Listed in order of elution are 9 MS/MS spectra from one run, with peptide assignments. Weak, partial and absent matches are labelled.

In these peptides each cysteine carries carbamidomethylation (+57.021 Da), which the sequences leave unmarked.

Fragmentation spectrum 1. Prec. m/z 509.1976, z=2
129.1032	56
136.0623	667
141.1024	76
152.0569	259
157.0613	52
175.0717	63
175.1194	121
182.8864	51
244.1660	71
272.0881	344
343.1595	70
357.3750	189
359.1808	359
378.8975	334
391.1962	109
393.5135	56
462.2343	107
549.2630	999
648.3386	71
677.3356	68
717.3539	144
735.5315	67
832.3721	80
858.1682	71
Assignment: SDS[Phospho]VSASER
Confidence: probable
Could also be: none close
Precursor error: -0.5 ppm
Annotation:
549.26	y5
359.18	y7-H3PO4²⁺
272.09	b3-H3PO4
717.35	y7-H3PO4
175.12	y1
391.20	y3
462.23	y4
832.37	y8-H3PO4
648.34	y6
175.07	a2

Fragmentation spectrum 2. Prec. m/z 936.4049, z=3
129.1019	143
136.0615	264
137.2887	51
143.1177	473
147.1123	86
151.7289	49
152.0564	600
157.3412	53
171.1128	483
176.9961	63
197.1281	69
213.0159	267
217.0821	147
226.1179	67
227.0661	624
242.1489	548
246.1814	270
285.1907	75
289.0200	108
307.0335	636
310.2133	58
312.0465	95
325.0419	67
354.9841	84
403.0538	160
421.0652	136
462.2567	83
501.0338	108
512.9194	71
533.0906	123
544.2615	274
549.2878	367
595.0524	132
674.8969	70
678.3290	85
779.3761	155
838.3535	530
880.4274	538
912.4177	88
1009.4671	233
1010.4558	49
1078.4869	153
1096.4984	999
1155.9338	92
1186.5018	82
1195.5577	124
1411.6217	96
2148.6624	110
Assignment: GLAAEDS[Phospho]GGDSKDLSEVSETTESTDVK
Confidence: possible
Could also be: GLAAEDSGGDS[Phospho]KDLSEVSETTESTDVK [unlikely]; GLAAEDSGGDSKDLS[Phospho]EVSETTESTDVK [unlikely]
Annotation (best match):
1096.50	y10
242.15	b3
880.43	y8
171.11	b2
143.12	a2
549.29	y5
246.18	y2
1009.47	y9
779.38	y7
1078.49	y10-H2O
217.08	int(SE)
129.10	y1-H2O
1195.56	y11
147.11	y1
678.33	y6
462.26	y4

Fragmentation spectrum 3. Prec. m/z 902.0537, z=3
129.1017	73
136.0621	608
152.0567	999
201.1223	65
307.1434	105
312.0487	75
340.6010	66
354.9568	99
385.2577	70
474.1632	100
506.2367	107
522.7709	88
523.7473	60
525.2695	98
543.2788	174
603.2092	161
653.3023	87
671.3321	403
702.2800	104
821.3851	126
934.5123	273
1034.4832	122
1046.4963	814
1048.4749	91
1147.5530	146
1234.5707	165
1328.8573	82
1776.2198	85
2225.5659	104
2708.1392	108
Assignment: ISS[Phospho]SSVQPCSEEVSTPQDSLAQCK
Confidence: unlikely
Could also be: ISSS[Phospho]SVQPCSEEVSTPQDSLAQCK [unlikely]; ISSSS[Phospho]VQPCSEEVSTPQDSLAQCK [unlikely]
Annotation (best match):
1046.50	y9
671.33	b7-H3PO4
543.28	b6-H3PO4
1234.57	y11
603.21	int(PCSEE)
1147.55	y10
821.39	y7
506.24	y4
307.14	y2
702.28	int(PCSEEV)
474.16	int(PCSE)
129.10	y1-H2O
201.12	b2
523.75	y9²⁺

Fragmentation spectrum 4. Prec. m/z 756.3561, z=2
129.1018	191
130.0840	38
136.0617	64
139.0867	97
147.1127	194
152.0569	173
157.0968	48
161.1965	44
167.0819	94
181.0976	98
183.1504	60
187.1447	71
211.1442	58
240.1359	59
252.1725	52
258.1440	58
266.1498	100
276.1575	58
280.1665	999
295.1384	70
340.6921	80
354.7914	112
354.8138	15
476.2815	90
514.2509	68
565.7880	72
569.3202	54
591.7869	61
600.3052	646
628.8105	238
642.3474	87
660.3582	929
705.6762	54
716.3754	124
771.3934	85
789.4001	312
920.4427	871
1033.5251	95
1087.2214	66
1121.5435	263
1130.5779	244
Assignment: ITS[Phospho]PLMEPSSIEK
Confidence: probable
Could also be: none close
Precursor error: -0.9 ppm
Annotation:
660.36	y6
920.44	y8
600.31	y11-H3PO4²⁺
789.40	y7
1130.58	y10
147.11	y1
129.10	y1-H2O
1033.53	y9
642.35	y6-H2O
771.39	y7-H2O
565.79	y10²⁺
187.14	a2
514.25	int(PSSIE)
183.15	int(PL-CO)
276.16	y2
258.14	y2-H2O
211.14	int(PL)
130.08	y1-NH3

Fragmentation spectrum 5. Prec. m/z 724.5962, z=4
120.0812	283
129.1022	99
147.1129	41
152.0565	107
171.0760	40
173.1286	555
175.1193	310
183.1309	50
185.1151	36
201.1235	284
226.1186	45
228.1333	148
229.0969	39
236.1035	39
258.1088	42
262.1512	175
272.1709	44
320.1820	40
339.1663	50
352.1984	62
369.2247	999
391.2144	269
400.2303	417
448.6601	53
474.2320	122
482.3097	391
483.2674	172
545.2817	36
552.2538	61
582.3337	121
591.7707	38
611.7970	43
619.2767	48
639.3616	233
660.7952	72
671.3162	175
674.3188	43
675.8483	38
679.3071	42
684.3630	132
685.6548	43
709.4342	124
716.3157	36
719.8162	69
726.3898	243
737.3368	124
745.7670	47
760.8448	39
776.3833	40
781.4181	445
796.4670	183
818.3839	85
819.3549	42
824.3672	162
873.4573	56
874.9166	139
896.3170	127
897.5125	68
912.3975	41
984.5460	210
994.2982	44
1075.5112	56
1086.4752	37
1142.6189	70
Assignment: TVSS[Phospho]PPTS[Phospho]PRPGSAATVSASTSNIIPPR
Confidence: unlikely
Could also be: TVSS[Phospho]PPTSPRPGSAAT[Phospho]VSASTSNIIPPR [unlikely]; TVSS[Phospho]PPTSPRPGS[Phospho]AATVSASTSNIIPPR [unlikely]; TVS[Phospho]S[Phospho]PPTSPRPGSAATVSASTSNIIPPR [unlikely]
Annotation (best match):
369.22	y3
173.13	a2
482.31	y4
175.12	y1
201.12	b2
984.55	y9
796.47	y7
709.43	y6
1142.62	y11
897.51	y8
352.20	y3-NH3
272.17	y2
912.40	b18-NH3²⁺
716.32	int(PPTS[Phospho]PR)
185.12	y3²⁺

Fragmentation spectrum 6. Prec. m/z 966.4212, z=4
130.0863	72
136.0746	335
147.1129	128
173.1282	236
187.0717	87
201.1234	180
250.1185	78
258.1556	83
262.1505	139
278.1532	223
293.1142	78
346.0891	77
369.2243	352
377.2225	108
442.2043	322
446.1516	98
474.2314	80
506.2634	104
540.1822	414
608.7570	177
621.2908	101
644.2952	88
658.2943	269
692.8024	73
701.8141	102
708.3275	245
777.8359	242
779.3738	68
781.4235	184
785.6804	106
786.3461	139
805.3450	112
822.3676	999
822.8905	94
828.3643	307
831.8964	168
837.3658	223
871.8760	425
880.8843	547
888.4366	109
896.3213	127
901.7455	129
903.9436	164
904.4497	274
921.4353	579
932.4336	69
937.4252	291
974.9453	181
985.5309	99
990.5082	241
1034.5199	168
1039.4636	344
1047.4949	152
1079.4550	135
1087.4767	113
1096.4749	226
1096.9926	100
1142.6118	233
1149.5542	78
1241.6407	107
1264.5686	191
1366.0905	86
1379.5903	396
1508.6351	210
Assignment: RTS[Phospho]DPSAAVNHVSSTTSLGENYEDDDLVNSDEVMK
Confidence: probable
Could also be: RT[Phospho]SDPSAAVNHVSSTTSLGENYEDDDLVNSDEVMK [unlikely]
Precursor error: +0.8 ppm
Annotation (best match):
822.37	y7
921.44	y8
880.88	b17-H2O²⁺
540.18	b4
1379.59	y12
1039.46	b20²⁺
136.07	imm. Y
442.20	b4-H3PO4
937.43	b18-H2O²⁺
658.29	b12²⁺
708.33	y6
173.13	int(SL-CO)
1096.47	b21²⁺
278.15	y2
837.37	b16-H2O²⁺
1508.64	y13
1264.57	y11
974.95	b19²⁺
201.12	int(SL)
608.76	b11²⁺
1034.52	y9
1047.49	b21-H3PO4²⁺
1079.46	b10
147.11	y1
1087.48	b21-H2O²⁺
805.35	y7-NH3
377.22	y3
785.68	b22³⁺
506.26	y4
701.81	b13²⁺
621.29	y5
446.15	int(NSDE)
187.07	int(GE)
1366.09	b26-H3PO4²⁺
258.16	b2
293.11	int(YE)
1149.55	y10
346.09	int(DDD)
692.80	b13-H2O²⁺
130.09	y1-NH3

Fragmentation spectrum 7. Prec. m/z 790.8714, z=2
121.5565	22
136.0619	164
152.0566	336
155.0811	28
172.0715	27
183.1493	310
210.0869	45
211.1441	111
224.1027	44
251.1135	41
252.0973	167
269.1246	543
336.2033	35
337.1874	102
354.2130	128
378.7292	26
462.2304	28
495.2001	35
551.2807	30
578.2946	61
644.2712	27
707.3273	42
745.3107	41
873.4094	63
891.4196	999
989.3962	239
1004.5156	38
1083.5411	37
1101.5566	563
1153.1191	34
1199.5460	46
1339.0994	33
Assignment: NGPLPIPSEGSGFT[Phospho]K
Confidence: possible
Could also be: NGPLPIPSEGS[Phospho]GFTK [possible]
Annotation (best match):
891.42	y9-H3PO4
1101.56	y11-H3PO4
269.12	b3
183.15	int(PL-CO)
989.40	y9
252.10	b3-NH3
211.14	int(PL)
578.29	y6-H3PO4
1199.55	y11
707.33	y7-H3PO4
251.11	b3-H2O
1004.52	y10-H3PO4
495.20	y9²⁺
551.28	y11-H3PO4²⁺
155.08	int(GP)
462.23	b5-NH3
172.07	b2

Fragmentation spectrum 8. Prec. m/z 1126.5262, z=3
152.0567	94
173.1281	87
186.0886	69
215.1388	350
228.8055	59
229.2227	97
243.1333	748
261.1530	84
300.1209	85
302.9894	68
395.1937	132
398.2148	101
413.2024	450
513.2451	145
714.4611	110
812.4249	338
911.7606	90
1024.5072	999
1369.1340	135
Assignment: IETSIGQSTVIIDLTEDS[Phospho]NEQPDSLVDHNK
Confidence: unlikely
Could also be: IETSIGQS[Phospho]TVIIDLTEDSNEQPDSLVDHNK [unlikely]; IETS[Phospho]IGQSTVIIDLTEDSNEQPDSLVDHNK [unlikely]; IETSIGQSTVIIDLT[Phospho]EDSNEQPDSLVDHNK [unlikely]
Annotation (best match):
1024.51	y9
243.13	b2
413.20	b4-H2O
215.14	a2
812.42	y7
513.25	y4
398.21	y3
300.12	int(PDS)
261.15	y2
186.09	int(GQ)

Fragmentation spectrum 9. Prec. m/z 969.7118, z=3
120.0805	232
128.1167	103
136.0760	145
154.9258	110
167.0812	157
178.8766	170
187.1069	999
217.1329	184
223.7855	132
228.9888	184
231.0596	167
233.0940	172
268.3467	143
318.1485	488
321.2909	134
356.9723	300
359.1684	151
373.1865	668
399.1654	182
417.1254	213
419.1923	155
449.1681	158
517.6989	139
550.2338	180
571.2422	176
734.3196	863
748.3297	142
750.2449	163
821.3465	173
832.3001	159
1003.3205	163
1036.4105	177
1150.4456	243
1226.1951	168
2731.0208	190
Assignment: DDGEMGGNFLNPFQSESYSPSMTMS[Phospho]V
Confidence: probable
Could also be: none close
Precursor error: +0.5 ppm
Annotation:
187.11	y2-H3PO4
734.32	y7-H3PO4
373.19	int(PFQ)
318.15	y3-H3PO4
1150.45	b11
120.08	imm. F
417.13	b4
550.23	y5-H3PO4
1036.41	b10
821.35	y8-H3PO4
233.09	int(MT)
231.06	b2
832.30	y7
419.19	y4-H3PO4
136.08	imm. Y

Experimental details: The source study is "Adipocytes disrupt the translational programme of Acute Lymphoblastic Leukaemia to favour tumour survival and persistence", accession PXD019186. The sample was prepared from Homo sapiens. Sample conditions: strain: Nalm-6; material: leukaemia cells isolated from co-culture; health: acute lymphoblastic leukaemia; medium: RPMI 1640 with 10% FBS; extract: phosphopeptides (TiO2 enrichment). Protease for the digest: trypsin. MS instrument: Q Exactive.